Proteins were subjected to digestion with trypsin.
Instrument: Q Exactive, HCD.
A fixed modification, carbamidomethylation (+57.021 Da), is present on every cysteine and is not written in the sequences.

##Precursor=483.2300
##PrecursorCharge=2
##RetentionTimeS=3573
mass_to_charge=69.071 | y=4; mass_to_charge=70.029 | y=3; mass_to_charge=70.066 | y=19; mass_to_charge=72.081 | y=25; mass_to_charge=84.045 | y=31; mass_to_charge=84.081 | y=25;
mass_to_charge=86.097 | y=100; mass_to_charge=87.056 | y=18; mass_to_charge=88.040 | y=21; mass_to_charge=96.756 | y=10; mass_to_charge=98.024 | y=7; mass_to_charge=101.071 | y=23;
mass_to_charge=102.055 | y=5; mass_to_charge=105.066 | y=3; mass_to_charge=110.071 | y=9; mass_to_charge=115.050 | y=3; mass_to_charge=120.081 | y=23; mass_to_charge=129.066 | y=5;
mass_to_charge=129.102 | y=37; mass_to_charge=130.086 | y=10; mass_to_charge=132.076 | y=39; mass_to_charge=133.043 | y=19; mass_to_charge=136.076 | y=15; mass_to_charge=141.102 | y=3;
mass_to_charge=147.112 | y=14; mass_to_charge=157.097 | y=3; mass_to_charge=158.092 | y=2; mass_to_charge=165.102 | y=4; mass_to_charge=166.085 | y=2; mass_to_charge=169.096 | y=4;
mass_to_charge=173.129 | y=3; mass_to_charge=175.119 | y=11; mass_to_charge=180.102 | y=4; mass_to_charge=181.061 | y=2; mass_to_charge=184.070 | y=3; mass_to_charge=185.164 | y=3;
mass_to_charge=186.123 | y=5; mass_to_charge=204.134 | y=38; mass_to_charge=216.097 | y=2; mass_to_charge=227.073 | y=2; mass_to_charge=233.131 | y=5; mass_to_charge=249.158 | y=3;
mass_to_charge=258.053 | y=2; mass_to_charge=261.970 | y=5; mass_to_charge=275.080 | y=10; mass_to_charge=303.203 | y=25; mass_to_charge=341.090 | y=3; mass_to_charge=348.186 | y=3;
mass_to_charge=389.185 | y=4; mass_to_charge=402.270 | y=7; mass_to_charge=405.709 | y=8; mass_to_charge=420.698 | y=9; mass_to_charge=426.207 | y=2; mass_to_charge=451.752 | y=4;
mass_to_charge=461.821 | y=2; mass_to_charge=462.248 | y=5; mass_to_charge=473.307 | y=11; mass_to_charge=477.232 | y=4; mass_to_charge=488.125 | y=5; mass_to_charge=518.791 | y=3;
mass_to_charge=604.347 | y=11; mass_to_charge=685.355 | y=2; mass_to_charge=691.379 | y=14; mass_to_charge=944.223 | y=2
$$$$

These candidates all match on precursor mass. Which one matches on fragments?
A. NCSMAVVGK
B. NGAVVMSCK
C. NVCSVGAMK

Choose A, NCSMAVVGK.

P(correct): 0.99
Fragment assignments: 72.081 is V immonium; 84.081 is K-NH3 immonium; 87.056 is a1; 129.102 is y1-H2O; 130.086 is y1-NH3; 133.043 is C(cam) immonium; 147.112 is y1; 186.123 is y2-H2O; 204.134 is y2; 258.053 is b2-NH3; 275.080 is b2; 303.203 is y3; 389.185 is int. SMAV; 402.270 is y4; 426.207 is y8^2; 473.307 is y5; 604.347 is y6; 691.379 is y7